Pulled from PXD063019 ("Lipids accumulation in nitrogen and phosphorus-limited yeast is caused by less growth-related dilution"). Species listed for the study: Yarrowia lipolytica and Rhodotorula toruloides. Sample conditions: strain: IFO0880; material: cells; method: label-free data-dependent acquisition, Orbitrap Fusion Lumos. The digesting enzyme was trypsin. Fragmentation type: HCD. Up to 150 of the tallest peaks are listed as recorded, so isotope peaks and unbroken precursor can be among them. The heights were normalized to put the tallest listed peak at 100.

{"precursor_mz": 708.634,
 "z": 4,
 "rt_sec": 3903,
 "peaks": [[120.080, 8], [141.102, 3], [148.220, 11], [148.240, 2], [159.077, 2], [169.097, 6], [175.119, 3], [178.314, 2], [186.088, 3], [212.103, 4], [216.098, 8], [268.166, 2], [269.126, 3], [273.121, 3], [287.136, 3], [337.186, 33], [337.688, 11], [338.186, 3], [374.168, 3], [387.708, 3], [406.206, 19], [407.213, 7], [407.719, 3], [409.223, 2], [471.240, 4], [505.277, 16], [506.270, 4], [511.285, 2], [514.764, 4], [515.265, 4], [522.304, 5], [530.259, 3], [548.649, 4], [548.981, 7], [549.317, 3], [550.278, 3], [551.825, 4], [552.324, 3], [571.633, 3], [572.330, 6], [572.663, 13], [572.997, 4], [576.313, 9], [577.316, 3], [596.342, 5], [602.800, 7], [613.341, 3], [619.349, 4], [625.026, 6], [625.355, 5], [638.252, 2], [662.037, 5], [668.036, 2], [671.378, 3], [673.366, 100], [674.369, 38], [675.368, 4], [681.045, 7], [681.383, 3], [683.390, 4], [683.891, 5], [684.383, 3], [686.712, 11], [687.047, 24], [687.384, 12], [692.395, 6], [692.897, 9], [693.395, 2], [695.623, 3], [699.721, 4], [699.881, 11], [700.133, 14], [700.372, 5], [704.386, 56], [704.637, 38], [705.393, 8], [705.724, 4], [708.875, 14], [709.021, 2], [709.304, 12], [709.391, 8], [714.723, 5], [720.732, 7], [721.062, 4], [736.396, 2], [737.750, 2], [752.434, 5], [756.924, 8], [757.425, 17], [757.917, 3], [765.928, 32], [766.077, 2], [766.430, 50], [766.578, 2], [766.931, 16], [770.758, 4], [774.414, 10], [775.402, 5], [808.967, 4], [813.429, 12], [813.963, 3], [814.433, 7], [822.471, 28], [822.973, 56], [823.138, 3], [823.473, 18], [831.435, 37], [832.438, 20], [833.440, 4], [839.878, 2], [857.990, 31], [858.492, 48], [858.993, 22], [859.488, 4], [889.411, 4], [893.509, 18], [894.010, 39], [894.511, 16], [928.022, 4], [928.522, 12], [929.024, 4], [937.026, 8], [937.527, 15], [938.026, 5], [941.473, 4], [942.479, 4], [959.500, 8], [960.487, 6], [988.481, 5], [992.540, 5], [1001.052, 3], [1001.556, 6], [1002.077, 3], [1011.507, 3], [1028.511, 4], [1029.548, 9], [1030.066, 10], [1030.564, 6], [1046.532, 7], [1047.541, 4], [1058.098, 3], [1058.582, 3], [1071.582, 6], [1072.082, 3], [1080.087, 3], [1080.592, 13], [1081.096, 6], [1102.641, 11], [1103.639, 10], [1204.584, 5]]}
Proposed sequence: LGTHLVDRPLPPSFLAASQGTPAVGSSR
Assignment confidence: high
Modified residues: none; Monoisotopic mass: 2830.5090 Da; Explained intensity: 67%; Backbone bonds with an ion: 17 of 27; Observed mass: 2830.507 Da; Order taken from the database: L1-H4, V6-D7, R8-L10, P11-S13, G25-S27
Explained peaks:
  120.080 imm(F)
  141.102 int. PA-CO
  159.077 int. GT
  169.097 int. PA
  175.119 y1
  186.088 int. QG
  216.098 int. SQ
  268.166 int. PAV
  269.126 int. ASQ-H2O
  273.121 int. SQG
  287.136 int. ASQ
  337.186 y7²⁺
  337.688 y7²⁺ isotope
  338.186 y7²⁺ 2nd isotope
  374.168 int. SQGT
  387.708 y8²⁺
  406.206 y4
  407.213 y4 isotope
  409.223 b4
  505.277 y5
  514.764 y11-H2O²⁺
  515.265 y11-H2O²⁺ isotope
  522.304 b5
  548.649 b15³⁺
  548.981 b15³⁺ isotope
  549.317 b15³⁺ 2nd isotope
  550.278 y12-H2O²⁺
  551.825 b10²⁺
  552.324 b10²⁺ isotope
  572.330 b16³⁺
  576.313 y6
  577.316 y6 isotope
  613.341 int. PPSFLA
  673.366 y7
  674.369 y7 isotope
  675.368 y7 2nd isotope
  683.390 b13-H2O²⁺
  683.891 b13-H2O²⁺ isotope
  686.712 b20³⁺
  687.047 b20³⁺ isotope
  687.384 b20³⁺ 2nd isotope
  692.395 b13²⁺
  692.897 b13²⁺ isotope
  693.395 b13²⁺ 2nd isotope
  704.386 parent-NH3⁴⁺
  704.637 parent-NH3⁴⁺ isotope
  736.396 b7
  756.924 b14-H2O²⁺
  765.928 b14²⁺
  766.430 b14²⁺ isotope
  766.931 b14²⁺ 2nd isotope
  774.414 y8
  813.429 y9-H2O
  813.963 b15-NH3²⁺
  814.433 y9-H2O isotope
  822.471 b15²⁺
  831.435 y9
  832.438 y9 isotope
  833.440 y9 2nd isotope
  857.990 b16²⁺
  858.492 b16²⁺ isotope
  858.993 b16²⁺ 2nd isotope
  859.488 b16²⁺ 3rd isotope
  893.509 b17²⁺
  928.022 b18-H2O²⁺
  937.026 b18²⁺
  937.527 b18²⁺ isotope
  938.026 b18²⁺ 2nd isotope
  959.500 y10
  992.540 b19-NH3²⁺
  1001.052 b19²⁺
  1001.556 b19²⁺ isotope
  1028.511 y11-H2O
  1046.532 y11
  1047.541 y11 isotope
  1071.582 b21-NH3²⁺
  1072.082 b21-NH3²⁺ isotope
  1080.087 b21²⁺
  1102.641 b10
  1103.639 b10 isotope